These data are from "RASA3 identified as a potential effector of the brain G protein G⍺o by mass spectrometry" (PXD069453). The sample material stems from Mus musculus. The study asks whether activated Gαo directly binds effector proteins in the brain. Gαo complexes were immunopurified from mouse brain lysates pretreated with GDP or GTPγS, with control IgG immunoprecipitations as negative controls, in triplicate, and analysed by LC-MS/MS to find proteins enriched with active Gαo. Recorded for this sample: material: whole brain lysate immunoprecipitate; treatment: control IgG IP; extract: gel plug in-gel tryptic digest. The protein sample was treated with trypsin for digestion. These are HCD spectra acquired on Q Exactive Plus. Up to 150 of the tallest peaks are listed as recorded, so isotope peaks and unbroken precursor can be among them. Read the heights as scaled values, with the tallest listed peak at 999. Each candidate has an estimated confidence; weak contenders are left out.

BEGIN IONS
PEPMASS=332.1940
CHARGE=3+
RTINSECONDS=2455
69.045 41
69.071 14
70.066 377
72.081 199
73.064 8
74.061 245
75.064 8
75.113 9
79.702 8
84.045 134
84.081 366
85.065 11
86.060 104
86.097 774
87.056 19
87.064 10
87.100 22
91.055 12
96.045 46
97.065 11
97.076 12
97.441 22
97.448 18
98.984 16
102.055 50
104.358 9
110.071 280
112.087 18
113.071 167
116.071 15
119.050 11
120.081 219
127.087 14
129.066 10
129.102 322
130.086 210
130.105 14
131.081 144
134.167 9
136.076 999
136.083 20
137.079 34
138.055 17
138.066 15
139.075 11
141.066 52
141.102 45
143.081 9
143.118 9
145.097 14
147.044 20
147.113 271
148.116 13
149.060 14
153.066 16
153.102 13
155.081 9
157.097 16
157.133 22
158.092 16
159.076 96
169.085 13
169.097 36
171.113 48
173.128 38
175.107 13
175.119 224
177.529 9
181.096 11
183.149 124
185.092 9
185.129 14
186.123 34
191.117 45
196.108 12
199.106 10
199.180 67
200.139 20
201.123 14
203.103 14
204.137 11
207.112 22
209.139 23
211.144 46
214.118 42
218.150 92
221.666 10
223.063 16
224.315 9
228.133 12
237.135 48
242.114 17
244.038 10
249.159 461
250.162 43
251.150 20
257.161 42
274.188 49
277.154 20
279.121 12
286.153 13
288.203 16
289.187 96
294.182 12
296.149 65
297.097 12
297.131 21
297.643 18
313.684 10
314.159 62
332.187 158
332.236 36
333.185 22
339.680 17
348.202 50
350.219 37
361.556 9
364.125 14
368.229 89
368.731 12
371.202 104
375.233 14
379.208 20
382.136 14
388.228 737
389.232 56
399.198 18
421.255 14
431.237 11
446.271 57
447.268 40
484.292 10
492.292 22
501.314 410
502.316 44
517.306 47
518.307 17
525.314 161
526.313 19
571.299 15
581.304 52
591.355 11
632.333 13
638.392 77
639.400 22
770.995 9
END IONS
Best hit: GTTPLHVAAK (0.99)
Mods: none
Molecular formula: C44H75N13O13
Calculated mass: 993.5607 Da
Precursor mass error: -0.6 ppm
Share of listed intensity explained: 41%
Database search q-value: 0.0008
Protein: ARF GTPase-activating protein GIT1 (Git1, Q68FF6)
Position in protein: 167-176
Protein's organism: Mus musculus
Neutral mass: 993.560 Da
Order taken from the database: G1-T2, H6-V7
Peak annotations: 147.11 [y1] | 74.06 [y1²⁺] | 218.15 [y2] | 289.19 [y3] | 145.10 [y3²⁺] | 525.31 [y5] | 638.39 [y6] | 368.23 [y7²⁺] | 159.08 [b2] | 129.10 [y1-H2O] | 130.09 [y1-NH3] | 200.14 [y2-H2O] | 201.12 [y2-NH3] | 141.07 [b2-H2O] | 242.11 [b3-H2O] | 131.08 [a2] | 348.20 [int(PLH)] | 350.22 [int(LHV)] | 379.21 [int(HVAA)] | 421.26 [int(LHVA)] | 447.27 [int(PLHV)] | 518.31 [int(PLHVA)] | 70.07 [immonium P] | 72.08 [immonium V] | 84.08 [immonium K-NH3] | 86.10 [immonium L/I] | 110.07 [immonium H] | 87.10 [immonium L/I+i] | 130.11 [y1-H2O+i] | 148.12 [y1+i] | 368.73 [y7²⁺+i] | 526.31 [y5+i] | 639.40 [y6+i]